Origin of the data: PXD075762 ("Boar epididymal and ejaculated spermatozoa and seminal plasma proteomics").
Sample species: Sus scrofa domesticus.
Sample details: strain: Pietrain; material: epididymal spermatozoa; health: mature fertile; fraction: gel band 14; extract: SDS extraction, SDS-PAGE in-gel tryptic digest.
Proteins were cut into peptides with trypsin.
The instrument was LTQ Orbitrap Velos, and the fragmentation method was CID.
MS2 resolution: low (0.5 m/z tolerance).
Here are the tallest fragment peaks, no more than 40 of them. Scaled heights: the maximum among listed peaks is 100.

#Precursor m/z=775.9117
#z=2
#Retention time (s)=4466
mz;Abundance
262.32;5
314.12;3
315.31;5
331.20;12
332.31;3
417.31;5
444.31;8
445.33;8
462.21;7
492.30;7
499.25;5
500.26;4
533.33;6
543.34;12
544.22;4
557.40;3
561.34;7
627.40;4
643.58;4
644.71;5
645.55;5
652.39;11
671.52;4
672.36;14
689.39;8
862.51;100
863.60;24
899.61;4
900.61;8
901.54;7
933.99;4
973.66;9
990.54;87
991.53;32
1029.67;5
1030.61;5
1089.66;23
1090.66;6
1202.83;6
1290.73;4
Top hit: FNSLVQPIC[Carbamidomethyl]FLGR (prob. 99%)
PTMs: carbamidomethylation on C9; Chemical formula: C71H111N19O18S; Monoisotopic mass: 1549.8075 Da; Cleavages seen: 6 of 12; Neutral mass: 1549.809 Da; Order taken from the database: F1-S3, P7-I8, F10-R13
Peak identities: 331.20: b3-H2O, 444.31: b4-H2O, 445.33: b4-NH3, 462.21: b4, 492.30: y4, 533.33: a5, 543.34: b5-H2O, 561.34: b5, 652.39: y5, 671.52: b6-H2O, 672.36: b6-NH3, 689.39: b6, 862.51: y7, 863.60: y7 isotope, 899.61: b8, 973.66: y8-NH3, 990.54: y8, 991.53: y8 isotope, 1089.66: y9, 1090.66: y9 isotope, 1202.83: y10